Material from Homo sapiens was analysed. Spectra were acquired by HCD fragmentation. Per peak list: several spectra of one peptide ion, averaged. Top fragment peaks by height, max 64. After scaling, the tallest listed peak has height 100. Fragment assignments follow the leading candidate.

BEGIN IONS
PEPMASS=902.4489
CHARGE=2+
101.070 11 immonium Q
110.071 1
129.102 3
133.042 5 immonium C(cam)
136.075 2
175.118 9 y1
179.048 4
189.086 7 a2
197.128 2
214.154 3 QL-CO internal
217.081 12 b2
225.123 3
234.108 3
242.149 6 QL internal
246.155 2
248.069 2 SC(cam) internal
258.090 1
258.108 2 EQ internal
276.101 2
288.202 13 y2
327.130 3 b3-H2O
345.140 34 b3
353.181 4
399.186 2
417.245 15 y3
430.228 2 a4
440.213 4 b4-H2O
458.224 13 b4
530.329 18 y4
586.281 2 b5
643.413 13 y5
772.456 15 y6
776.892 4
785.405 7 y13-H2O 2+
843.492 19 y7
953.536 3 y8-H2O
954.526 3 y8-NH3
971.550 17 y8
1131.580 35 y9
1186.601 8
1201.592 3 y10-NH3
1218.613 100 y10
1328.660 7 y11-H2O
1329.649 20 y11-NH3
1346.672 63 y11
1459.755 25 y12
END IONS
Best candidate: SEQLQSC(cam)QAEIIELR
Confidence: 99%
Other possibilities: nothing close
Bonds covered: 13 of 14